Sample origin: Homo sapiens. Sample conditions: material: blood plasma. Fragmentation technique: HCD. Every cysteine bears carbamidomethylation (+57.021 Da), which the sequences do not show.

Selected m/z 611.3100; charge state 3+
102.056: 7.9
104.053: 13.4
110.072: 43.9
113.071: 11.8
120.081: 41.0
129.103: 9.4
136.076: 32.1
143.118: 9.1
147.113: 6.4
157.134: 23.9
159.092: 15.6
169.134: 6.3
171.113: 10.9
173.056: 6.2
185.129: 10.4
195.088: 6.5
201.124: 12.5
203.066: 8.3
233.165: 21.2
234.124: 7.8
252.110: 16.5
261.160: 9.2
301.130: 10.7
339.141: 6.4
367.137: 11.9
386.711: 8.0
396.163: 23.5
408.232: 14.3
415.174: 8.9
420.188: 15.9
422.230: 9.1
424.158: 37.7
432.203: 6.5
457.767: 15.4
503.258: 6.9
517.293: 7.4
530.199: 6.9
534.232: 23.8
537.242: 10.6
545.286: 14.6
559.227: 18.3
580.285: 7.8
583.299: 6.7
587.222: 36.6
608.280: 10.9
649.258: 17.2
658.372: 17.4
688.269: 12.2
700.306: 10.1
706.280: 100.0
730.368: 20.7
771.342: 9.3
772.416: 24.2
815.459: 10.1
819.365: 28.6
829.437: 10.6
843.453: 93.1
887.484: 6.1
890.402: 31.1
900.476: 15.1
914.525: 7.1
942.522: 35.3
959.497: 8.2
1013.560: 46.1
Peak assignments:
420.188  y3 +HYT
534.232  y5 +GG
649.258  y6 +D
706.280  y7 +G
819.365  y8 +L
890.402  y9 +A
261.160  b2 +IF
408.232  b3 +F
545.286  b4 +H
658.372  b5 +L
772.416  b6 +N
386.711  b6²⁺
843.453  b7 +A
422.230  b7²⁺
942.522  b8 +V
1013.560  b9 +A
102.056  y1-H2O
688.269  y7-H2O
233.165  a2
517.293  a4
815.459  a7
914.525  a8
143.118  int. AV-CO
157.134  int. AL-CO
171.113  int. AV
173.056  int. GD
185.129  int. AL
195.088  int. GH
252.110  int. GGH
301.130  int. HY
367.137  int. DGGH
415.174  int. GGHY
432.203  int. FFH
110.072  imm. H
120.081  imm. F
136.076  imm. Y
Assignment: IFFHLNAVALGDGGHYT
Posterior probability: 99%
Mods: none
Calculated monoisotopic mass: 1830.9053 Da
Mass error: +1.6 ppm
Matched intensity: 69%
Protein match: Alpha-1B-glycoprotein (A1BG, P04217)
Protein positions: 262-278
Taxon: Homo sapiens
Measured neutral mass: 1830.908 Da
Residues whose order the peaks leave open: I1-F2, H15-T17